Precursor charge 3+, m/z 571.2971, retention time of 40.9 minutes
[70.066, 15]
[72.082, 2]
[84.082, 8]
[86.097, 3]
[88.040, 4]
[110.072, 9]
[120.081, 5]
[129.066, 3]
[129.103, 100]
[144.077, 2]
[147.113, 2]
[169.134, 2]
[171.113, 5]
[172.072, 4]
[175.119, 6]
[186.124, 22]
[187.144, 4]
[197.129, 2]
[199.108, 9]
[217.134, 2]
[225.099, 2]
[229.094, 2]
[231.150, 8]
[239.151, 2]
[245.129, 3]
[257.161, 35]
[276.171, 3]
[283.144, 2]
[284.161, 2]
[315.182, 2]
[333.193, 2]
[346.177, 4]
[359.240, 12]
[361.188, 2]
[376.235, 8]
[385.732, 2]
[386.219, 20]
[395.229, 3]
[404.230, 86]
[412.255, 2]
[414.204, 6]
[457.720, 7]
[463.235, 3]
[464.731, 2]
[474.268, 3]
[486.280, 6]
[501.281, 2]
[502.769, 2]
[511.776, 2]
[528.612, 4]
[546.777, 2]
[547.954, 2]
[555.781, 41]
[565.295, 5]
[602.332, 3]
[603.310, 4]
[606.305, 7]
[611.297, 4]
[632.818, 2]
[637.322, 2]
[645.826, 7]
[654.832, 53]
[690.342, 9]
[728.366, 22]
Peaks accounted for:
404.23,b4
654.83,y12++
555.78,y10++
257.16,b3
728.37,y13++
186.12,internal GK
386.22,b4-H2O
70.07,P immonium
359.24,y3
199.11,internal PT
690.34,y6
110.07,H immonium
84.08,K-NH3 immonium
376.24,a4
606.31,y11++
457.72,y8++
645.83,y12-H2O++
414.20,y7++
175.12,y1
565.30,precursor-H2O+++
171.11,internal PT-CO
120.08,F immonium
528.61,y14+++
611.30,b12-NH3++
603.31,y5
88.04,D immonium
346.18,internal FPT
86.10,L/I immonium
129.07,b2
602.33,b6
474.27,y4
245.13,internal FP
276.17,internal KF
395.23,internal PTPV
197.13,internal PV
169.13,internal PV-CO
217.13,internal FP-CO
333.19,internal GKF
284.16,internal PVS
72.08,V immonium
239.15,b3-H2O
511.78,b10++
502.77,b10-H2O++
546.78,b11-NH3++
225.10,internal SH
501.28,b5
Sequence: AGKFPTPVSHSEDLAR
Probability correct: 99%
PTMs: none | Molecular formula: C75H118N22O24 | Theoretical neutral mass: 1710.8689 Da | Precursor mass error: +0.3 ppm | Backbone bonds with an ion: 12 of 15 | Organism: Cryptococcus neoformans | Measured neutral mass: 1710.869 Da | Residues the ladder does not order: A1-G2, P7-V8, L14-A15

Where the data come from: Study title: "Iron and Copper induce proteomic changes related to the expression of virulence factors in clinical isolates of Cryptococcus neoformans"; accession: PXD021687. The sample is from Cryptococcus neoformans VNI. Recorded for this sample: strain: clinical isolate 2807 (VNI); material: cytoplasmic protein extract of yeast cells; medium: minimal medium. Digestion was done with trypsin. Source instrument: Q Exactive HF.